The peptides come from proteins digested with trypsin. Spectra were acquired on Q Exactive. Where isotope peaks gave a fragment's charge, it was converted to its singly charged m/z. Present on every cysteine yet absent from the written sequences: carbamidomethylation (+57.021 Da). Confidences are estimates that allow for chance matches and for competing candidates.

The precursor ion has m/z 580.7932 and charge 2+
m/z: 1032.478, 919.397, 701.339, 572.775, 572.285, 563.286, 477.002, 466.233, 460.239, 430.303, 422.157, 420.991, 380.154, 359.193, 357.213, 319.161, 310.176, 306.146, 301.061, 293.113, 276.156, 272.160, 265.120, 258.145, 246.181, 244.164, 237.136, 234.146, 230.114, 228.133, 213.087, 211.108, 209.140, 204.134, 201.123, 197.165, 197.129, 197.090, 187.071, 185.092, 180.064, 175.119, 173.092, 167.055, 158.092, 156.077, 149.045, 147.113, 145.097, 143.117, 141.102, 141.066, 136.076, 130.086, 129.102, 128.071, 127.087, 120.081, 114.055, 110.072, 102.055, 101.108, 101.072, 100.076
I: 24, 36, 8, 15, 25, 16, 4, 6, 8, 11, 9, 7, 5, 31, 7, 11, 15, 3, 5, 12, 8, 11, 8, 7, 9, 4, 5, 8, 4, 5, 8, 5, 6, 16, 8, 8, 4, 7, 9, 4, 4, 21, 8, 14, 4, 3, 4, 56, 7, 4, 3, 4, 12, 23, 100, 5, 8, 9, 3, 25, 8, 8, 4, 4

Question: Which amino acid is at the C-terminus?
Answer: It is lysine (K).

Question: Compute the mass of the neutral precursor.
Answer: Subtract 1.00728 from the m/z and multiply the result by 2: 1159.572 Da.

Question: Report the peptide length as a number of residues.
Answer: The peptide has 10 residues.

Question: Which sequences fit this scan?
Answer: KIDSQETPDK
Confidence in the match: 99%
Runners-up: -

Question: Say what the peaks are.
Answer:
mz,ion
101.072,Imm-Q
101.108,a_1
102.055,Imm-E
129.102,y_1-H2O
130.086,y_1-NH3
147.113,y_1
357.213,b_3
359.193,y_3
460.239,y_4
572.285,precursor-NH3++
701.339,b_6
919.397,y_8
1032.478,y_9